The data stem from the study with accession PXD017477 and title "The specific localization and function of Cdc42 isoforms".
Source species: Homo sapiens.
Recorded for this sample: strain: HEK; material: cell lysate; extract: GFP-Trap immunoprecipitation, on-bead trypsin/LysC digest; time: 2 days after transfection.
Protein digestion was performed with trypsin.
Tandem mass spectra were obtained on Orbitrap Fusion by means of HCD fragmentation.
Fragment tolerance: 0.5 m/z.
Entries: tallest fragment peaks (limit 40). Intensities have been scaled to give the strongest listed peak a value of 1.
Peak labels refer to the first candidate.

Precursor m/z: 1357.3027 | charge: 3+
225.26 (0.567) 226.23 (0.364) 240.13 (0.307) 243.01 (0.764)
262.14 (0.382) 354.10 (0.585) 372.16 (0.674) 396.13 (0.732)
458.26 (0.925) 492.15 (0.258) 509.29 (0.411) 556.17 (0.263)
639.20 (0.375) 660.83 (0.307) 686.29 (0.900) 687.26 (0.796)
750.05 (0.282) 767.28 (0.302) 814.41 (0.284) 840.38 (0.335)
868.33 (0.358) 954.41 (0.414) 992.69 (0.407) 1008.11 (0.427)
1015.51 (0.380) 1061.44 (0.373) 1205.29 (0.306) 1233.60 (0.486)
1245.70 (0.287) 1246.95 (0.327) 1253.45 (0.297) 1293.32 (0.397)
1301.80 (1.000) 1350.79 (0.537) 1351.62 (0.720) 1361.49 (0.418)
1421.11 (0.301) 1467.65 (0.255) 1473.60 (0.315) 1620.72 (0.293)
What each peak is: 243.01 = b2, 262.14 = y2, 354.10 = b3-H2O, 372.16 = b3, 458.26 = y4, 639.20 = b6, 686.29 = y6, 767.28 = b7, 814.41 = y7, 868.33 = b8, 1015.51 = y9, 1233.60 = y33^3, 1245.70 = y11, 1253.45 = y22^2, 1301.80 = y23^2, 1467.65 = b13, 1473.60 = y13, 1620.72 = y14
Match: QNEPGLQTEDVQKPPLQMDNSVFLDDDSNQPMPVSR at M+1
Estimated confidence: 80%